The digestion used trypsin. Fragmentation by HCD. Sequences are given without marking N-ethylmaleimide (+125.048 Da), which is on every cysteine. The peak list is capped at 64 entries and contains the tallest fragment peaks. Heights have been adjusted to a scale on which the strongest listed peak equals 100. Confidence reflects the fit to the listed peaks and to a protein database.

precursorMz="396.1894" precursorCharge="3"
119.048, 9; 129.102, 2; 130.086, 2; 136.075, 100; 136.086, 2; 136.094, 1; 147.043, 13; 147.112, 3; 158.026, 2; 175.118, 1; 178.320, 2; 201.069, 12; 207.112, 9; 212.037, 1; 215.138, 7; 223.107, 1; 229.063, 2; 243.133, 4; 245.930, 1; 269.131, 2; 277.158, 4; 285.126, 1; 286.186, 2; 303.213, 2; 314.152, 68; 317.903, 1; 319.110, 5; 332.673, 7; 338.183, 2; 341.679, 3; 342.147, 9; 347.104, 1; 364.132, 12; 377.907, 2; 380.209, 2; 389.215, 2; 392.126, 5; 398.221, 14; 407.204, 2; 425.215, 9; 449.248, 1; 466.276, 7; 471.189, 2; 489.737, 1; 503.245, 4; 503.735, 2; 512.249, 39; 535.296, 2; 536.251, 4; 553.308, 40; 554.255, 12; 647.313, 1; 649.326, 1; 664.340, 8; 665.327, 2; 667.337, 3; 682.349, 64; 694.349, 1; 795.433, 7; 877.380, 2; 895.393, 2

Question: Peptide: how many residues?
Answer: 8 residues in total.

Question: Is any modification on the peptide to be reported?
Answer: No modification to report.

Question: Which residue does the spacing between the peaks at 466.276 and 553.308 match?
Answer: That is a gap of 87.032, so it matches serine (S) (residue mass 87.032).

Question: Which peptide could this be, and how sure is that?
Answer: YCLESYRK (very strong, 99%)

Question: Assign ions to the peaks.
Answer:
129.10  y1-18
130.09  y1-17
136.08  imm Y
147.11  y1
215.14  internal LE-28
243.13  internal LE
277.16  y4^2
286.19  y2-17
303.21  y2
314.15  internal CL-28
332.67  y5-18^2
341.68  y5^2
342.15  internal CL
364.13  a2
389.22  y6-18^2
392.13  b2
398.22  y6^2
407.20  internal SYR
449.25  y3-17
466.28  y3
471.19  internal CLE
503.25  y7-18^2
503.74  y7-17^2
512.25  y7^2
535.30  y4-18
553.31  y4
664.34  y5-18
665.33  y5-17
682.35  y5
795.43  y6

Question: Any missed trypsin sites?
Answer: Yes: after R7 (1 in all).

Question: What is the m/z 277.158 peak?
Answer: m/z 277.158: y4^2, the last 4 residues (SYRK), charge 2+.

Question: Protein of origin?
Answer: acetyl-CoA C-acetyltransferase (AAT19DRAFT_8678, A0A2T0AI07, Rhodotorula toruloides), residues 243 to 250 (shared; other genes: 2).

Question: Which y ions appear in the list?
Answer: y1, y2, y3, y4, y5, y6 and y7.